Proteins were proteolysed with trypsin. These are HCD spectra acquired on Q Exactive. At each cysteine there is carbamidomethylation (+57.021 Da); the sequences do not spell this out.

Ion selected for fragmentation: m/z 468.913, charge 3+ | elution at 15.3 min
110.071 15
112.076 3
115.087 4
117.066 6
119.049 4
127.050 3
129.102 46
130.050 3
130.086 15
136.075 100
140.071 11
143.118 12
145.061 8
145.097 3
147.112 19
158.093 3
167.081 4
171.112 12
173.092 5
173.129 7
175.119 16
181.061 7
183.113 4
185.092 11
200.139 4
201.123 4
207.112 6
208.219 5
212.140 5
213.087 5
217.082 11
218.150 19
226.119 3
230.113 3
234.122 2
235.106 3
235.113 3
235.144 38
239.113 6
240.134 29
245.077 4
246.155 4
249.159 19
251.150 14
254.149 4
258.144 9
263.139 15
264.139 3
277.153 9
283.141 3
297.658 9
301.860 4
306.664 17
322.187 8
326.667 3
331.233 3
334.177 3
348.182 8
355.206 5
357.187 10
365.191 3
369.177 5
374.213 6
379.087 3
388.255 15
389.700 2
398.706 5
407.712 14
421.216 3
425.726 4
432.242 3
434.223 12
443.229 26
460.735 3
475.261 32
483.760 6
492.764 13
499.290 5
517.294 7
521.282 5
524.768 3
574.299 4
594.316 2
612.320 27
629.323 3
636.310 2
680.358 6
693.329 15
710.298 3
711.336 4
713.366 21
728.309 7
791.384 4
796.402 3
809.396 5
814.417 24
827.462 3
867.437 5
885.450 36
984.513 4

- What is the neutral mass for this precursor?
  1403.717 Da, found by subtracting 1.00728 from the m/z and multiplying the difference by 3.

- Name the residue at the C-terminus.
  Arginine (R)

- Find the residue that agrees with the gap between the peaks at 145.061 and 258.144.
  gap=113.083; residue=leucine or isoleucine (L/I); residue mass=113.084

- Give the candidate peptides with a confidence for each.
  GSLYVATTHTQAR (prob. 99%)

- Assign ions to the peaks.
  immonium Y at 136.075 | internal YV-CO at 235.144 | y8 at 885.450 | y4 at 475.261 | b3-H2O at 240.134 | y5 at 612.320 | y8++ at 443.229 | y7 at 814.417 | y6 at 713.366 | internal LY-CO at 249.159 | y5++ at 306.664 | y1 at 175.119 | internal YV at 263.139 | immonium H at 110.071 | y7++ at 407.712 | y9++ at 492.764 | internal VA at 171.112 | internal VA-CO at 143.118 | y8-H2O++ at 434.223 | y6++ at 357.187 | internal LY at 277.153 | y5-H2O++ at 297.658 | b3 at 258.144 | y6-H2O++ at 348.182 | b2 at 145.061 | internal SL-CO at 173.129 | a2 at 117.066 | internal TH at 239.113 | y9-H2O++ at 483.760 | y3 at 374.213 | y7-H2O++ at 398.706 | y8-H2O at 867.437 | internal AT at 173.092 | y2 at 246.155 | y9 at 984.513 | internal SL at 201.123 | internal SL-H2O at 183.113 | y10++ at 574.299 | internal YVA at 334.177 | b2-H2O at 127.050 | y7-H2O at 796.402 | internal TQ at 230.113 | internal AT-CO at 145.097 | y1-NH3 at 158.093 | y5-H2O at 594.316

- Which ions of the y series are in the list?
  y1, y2, y3, y4, y5, y6, y7, y8, y9 and y10.

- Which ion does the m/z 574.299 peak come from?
  The m/z 574.299 peak is y10++, meaning the last 10 residues (YVATTHTQAR), charge 2+.

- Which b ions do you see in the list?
  b2 and b3.

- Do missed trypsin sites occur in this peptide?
  No site was missed.